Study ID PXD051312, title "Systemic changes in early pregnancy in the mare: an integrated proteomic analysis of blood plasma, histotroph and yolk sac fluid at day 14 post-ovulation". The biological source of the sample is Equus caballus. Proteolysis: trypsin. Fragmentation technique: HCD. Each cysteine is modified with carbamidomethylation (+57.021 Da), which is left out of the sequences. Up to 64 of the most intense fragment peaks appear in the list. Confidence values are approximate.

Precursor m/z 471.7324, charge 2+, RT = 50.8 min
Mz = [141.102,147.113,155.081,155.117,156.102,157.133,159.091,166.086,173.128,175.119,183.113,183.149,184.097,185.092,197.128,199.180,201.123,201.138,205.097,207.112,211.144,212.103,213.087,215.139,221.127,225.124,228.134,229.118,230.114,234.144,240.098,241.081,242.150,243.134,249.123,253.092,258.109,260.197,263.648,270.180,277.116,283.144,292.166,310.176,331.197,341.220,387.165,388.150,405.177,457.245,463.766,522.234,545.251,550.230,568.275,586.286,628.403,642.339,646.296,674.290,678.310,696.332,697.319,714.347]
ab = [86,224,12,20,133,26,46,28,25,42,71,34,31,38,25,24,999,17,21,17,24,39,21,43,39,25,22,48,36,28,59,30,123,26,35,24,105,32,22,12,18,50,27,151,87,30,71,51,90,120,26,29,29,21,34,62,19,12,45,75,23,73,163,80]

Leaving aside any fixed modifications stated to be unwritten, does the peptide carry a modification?
No.

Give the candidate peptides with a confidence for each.
DIQEFYK (near certain)

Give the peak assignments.
y1 (147.113) | a2 (201.123) | b2 (229.118) | internal-QE-CO (230.114) | internal-QE-H2O (240.098) | internal-IQ (242.150) | internal-EF-CO (249.123) | internal-QE (258.109) | internal-EF (277.116) | y2-H2O (292.166) | y2 (310.176) | internal-QEF-H2O (387.165) | internal-QEF (405.177) | y3 (457.245) | y4-H2O (568.275) | y4 (586.286) | y5-H2O (696.332) | y5-NH3 (697.319) | y5 (714.347)
Apparently also in the isolation window: RVCEEIAIIPSK/3 at m/z 472.26, with y2 (234.144) | y3 (331.197) | b4 (545.251) | y6 (628.403) | b5 (674.290)